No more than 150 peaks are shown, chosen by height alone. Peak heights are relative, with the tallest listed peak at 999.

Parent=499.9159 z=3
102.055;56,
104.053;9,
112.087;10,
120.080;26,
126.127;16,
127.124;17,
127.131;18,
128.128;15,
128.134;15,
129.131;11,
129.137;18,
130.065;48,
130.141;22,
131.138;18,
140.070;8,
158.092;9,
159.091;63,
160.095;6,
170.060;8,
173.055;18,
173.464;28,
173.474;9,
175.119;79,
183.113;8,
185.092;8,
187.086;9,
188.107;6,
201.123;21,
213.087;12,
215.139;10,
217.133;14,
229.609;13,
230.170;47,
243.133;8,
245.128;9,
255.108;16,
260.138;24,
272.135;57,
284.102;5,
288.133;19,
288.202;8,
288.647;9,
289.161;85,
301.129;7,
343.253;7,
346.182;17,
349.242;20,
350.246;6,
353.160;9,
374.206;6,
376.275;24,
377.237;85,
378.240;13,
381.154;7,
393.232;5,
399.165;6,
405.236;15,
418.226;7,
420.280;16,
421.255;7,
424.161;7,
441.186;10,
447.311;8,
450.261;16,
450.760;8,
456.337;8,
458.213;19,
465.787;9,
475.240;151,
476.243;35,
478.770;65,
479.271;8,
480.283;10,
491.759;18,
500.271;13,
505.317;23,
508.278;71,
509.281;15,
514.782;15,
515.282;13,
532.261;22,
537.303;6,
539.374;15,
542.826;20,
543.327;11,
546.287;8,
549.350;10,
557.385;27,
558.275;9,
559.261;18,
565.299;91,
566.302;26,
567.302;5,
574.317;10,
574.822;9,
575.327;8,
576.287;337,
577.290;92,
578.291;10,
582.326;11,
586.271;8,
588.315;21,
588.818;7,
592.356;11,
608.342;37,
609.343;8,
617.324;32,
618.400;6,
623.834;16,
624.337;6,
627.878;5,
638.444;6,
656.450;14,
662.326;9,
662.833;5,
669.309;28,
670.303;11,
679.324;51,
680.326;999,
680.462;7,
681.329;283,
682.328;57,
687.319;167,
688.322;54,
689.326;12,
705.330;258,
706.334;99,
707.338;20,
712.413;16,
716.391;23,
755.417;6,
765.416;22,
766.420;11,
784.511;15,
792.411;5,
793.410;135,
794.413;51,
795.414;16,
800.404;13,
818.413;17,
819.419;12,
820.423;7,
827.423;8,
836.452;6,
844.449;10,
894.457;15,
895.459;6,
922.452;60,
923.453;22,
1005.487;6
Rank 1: [TMT6plex]-FMGDIETWNR (almost certain)
Modifications: a TMT 6/10/11-plex tag on the N-terminus
Monoisotopic mass: 1496.7285 Da
Precursor mass error: -1.7 ppm
Cleavages seen: 9 of 9
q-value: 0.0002
Protein's organism: Chaetomium thermophilum
Measured neutral mass: 1496.726 Da
Fragment matches: 175.119 [y1], 289.161 [y2], 475.240 [y3], 576.287 [y4], 288.647 [y4(2+)], 705.330 [y5], 818.413 [y6], 377.237 [b1], 508.278 [b2], 565.299 [b3], 680.326 [b4], 793.410 [b5], 922.452 [b6], 158.092 [y1-NH3], 272.135 [y2-NH3], 458.213 [y3-NH3], 229.609 [y3-NH3(2+)], 558.275 [y4-H2O], 559.261 [y4-NH3], 687.319 [y5-H2O], 800.404 [y6-H2O], 1005.487 [b7-H2O], 349.242 [a1], 480.283 [a2], 537.303 [a3], 765.416 [a5], 894.457 [a6], 173.055 [int(GD)], 215.139 [int(IE-CO)], 243.133 [int(IE)], 260.138 [int(TW-CO)], 288.133 [int(TW)], 301.129 [int(WN)], 102.055 [imm E], 104.053 [imm M], 112.087 [imm R-NH3], 120.080 [imm F], 159.091 [imm W], 230.170 [intact tag], 126.127 [reporter ion], 127.124 [reporter ion], 127.131 [reporter ion], 128.128 [reporter ion], 128.134 [reporter ion], 129.131 [reporter ion], 129.137 [reporter ion], 130.141 [reporter ion], 131.138 [reporter ion], 160.095 [imm W 13C], 350.246 [a1 13C], 378.240 [b1 13C], 476.243 [y3 13C], 509.281 [b2 13C], 566.302 [b3 13C], 567.302 [b3 13C2], 577.290 [y4 13C], 578.291 [y4 13C2], 681.329 [b4 13C], 682.328 [b4 13C2], 688.322 [y5-H2O 13C], 689.326 [y5-H2O 13C2], 706.334 [y5 13C], 707.338 [y5 13C2], 766.420 [a5 13C], 794.413 [b5 13C], 795.414 [b5 13C2], 819.419 [y6 13C], 820.423 [y6 13C2], 895.459 [a6 13C], 923.453 [b6 13C]

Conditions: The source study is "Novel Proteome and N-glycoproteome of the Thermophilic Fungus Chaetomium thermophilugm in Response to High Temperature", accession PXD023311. Derived from Thermochaetoides thermophila. Experimental condition: strain: CGMCC 3.17990; material: mycelium; medium: CCM medium; time: 3 days growth; temperature: 30, 50 and 55 °C mixed in one TMT set; fraction: 3. The protease used was trypsin. The mass spectrometer used was Q Exactive Plus, with HCD as the fragmentation method.